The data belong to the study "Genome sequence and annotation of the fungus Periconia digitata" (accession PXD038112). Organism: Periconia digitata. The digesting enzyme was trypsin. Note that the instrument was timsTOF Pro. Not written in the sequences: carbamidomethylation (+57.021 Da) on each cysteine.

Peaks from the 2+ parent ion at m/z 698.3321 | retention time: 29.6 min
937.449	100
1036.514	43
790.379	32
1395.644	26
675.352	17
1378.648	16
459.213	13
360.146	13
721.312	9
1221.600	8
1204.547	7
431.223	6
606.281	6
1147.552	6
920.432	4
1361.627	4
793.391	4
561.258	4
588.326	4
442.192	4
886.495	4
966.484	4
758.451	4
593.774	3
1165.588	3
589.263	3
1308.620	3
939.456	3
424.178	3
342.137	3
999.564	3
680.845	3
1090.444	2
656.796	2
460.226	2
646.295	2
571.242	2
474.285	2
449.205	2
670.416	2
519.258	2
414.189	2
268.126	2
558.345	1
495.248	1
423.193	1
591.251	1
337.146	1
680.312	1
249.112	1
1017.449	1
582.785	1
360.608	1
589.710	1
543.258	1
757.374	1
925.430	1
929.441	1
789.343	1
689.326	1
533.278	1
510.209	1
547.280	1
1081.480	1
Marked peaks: 474.285 -> y3 +WIR | 588.326 -> y4 +N | 675.352 -> y5 +S | 790.379 -> y6 +D | 937.449 -> y7 +F | 1036.514 -> y8 +V | 582.785 -> y9 2+ +Q | 1221.600 -> y10 +G | 1308.620 -> y11 +S | 360.146 -> b4 | 459.213 -> b5 +V | 606.281 -> b6 +F | 721.312 -> b7 +D | 920.432 -> y7-NH3 | 460.226 -> y7-H2O 2+ | 1147.552 -> y9-NH3 | 646.295 -> y11-NH3 2+ | 342.137 -> b4-H2O | 442.192 -> b5-NH3 | 589.263 -> b6-NH3 | 1090.444 -> b10-H2O | 1204.547 -> b11-NH3 | 431.223 -> a5 | 689.326 -> prec-H2O 2+
Best match: SSGQVFDSNWIR
Match probability: 0.99
PTMs: none; Elemental formula: C61H90N18O20; Calculated mass: 1394.6579 Da; Error: -5.9 ppm; Bonds covered: 9 of 11; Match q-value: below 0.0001; Protein's organism: Periconia digitata; Precursor neutral mass: 1394.650 Da; Residues the ladder does not order: W10-R12